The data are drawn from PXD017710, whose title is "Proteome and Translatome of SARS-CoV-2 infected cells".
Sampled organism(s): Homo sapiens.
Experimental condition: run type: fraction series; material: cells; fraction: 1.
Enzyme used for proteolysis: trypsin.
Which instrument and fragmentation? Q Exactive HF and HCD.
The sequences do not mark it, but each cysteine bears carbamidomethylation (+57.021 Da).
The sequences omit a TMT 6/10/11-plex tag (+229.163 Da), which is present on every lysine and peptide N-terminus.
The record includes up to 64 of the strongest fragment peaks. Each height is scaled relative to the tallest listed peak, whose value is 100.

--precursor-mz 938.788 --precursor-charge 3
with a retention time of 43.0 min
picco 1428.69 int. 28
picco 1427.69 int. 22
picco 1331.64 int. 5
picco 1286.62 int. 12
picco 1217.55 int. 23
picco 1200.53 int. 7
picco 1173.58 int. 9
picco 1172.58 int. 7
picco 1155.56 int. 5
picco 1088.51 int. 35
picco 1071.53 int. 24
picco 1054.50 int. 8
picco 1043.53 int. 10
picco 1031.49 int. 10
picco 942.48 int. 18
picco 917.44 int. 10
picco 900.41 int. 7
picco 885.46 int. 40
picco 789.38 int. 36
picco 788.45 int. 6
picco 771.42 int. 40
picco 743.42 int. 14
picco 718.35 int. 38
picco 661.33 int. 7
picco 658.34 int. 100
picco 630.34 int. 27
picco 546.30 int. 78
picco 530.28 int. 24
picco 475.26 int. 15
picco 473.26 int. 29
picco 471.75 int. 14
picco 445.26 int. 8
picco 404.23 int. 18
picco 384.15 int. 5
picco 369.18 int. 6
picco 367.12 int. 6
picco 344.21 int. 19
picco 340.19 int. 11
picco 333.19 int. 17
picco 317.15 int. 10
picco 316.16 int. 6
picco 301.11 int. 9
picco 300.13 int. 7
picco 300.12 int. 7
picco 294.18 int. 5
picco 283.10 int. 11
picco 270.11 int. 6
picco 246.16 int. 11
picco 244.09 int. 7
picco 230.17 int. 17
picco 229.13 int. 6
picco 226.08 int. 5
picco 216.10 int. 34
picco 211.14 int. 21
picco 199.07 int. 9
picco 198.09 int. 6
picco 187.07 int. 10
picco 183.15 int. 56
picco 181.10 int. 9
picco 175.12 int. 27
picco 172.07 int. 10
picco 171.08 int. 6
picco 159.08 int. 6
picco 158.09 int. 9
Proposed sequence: NEGQLNGETNTPIEGNQAGDAAASAR [near certain, 99%]
Calculated monoisotopic mass: 2813.3379 Da
Share of listed intensity explained: 91%
Backbone bonds with an ion: 24 of 25
Protein match: Protein SON (SON, P18583)
Protein's organism: Homo sapiens
Interpreted peaks:
y(1)-NH3: 158.09
internal AS: 159.08
internal NG: 172.07
y(1): 175.12
internal PI-CO: 183.15
internal EG: 187.07
internal TN-H2O: 198.09
internal PI: 211.14
internal TN: 216.10
y(2)-NH3: 229.13
tag ion: 230.17
internal AGD: 244.09
y(2): 246.16
internal NGE-H2O: 283.10
internal GNQ: 300.13
internal NGE: 301.11
y(3)-NH3: 316.16
internal TNT: 317.15
y(3): 333.19
internal PIE: 340.19
b(1): 344.21
y(4): 404.23
a(2): 445.26
b(2): 473.26
y(5): 475.26
b(3): 530.28
y(6): 546.30
a(4): 630.34
b(4): 658.34
y(7): 661.33
y(8): 718.35
a(5): 743.42
b(5): 771.42
y(9): 789.38
b(6): 885.46
y(10)-NH3: 900.41
y(10): 917.44
b(7): 942.48
y(11): 1031.49
a(8): 1043.53
b(8)-NH3: 1054.50
b(8): 1071.53
y(12): 1088.51
b(9): 1172.58
b(9) 13C: 1173.58
y(13)-NH3: 1200.53
y(13): 1217.55
b(10): 1286.62
y(15): 1427.69
y(15) 13C: 1428.69